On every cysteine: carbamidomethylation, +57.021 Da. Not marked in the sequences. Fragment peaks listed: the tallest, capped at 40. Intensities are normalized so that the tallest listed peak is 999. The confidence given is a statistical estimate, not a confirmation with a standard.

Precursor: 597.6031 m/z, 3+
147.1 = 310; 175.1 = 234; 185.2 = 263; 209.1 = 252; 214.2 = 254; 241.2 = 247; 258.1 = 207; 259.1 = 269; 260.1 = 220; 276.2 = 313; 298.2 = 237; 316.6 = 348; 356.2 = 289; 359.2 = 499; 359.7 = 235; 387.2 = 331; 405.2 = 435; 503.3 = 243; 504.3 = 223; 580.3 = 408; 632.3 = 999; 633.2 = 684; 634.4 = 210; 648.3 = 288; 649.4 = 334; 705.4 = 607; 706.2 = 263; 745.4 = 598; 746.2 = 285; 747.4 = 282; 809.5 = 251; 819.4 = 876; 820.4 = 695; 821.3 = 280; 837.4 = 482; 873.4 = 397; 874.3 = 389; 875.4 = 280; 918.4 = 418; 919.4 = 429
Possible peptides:
#1 AHM[Oxidation]M[Oxidation]EIQVNGGSVEEK (0.99)
PTMs: oxidation on M3 and oxidation on M4
Intensity explained: 54%
Backbone bonds with an ion: 13 of 15
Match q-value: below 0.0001
Protein match: 60S ribosomal protein L3 (AB1Y20_021174, A0AB34JLI9)
Residues: 176-191
Organism: Prymnesium parvum
Neutral mass: 1789.787 Da
Stretches of unproven order: A1-H2, G11-S12
Peak annotations:
- y1, 147.1
- b2, 209.1
- y2-H2O, 258.1
- y2-NH3, 259.1
- y2, 276.2
- b5++, 316.6
- b3, 356.2
- y3, 405.2
- b4, 503.3
- y4, 504.3
- y11++, 580.3
- b5, 632.3
- y6, 648.3
- y7, 705.4
- y7 13C, 706.2
- b6, 745.4
- b6 13C, 746.2
- y8, 819.4
- b7, 873.4
- y9, 918.4

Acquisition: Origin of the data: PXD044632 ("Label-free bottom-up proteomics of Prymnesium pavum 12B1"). The sample comes from Prymnesium parvum. Experimental condition: strain: 12B1; material: lyophilized cell pellet; extract: tryptic peptides (urea/SDS lysate). The sample was digested using trypsin. Recorded with HCD fragmentation (instrument: Orbitrap Fusion). Low-resolution MS/MS; allow 0.5 m/z on fragment masses.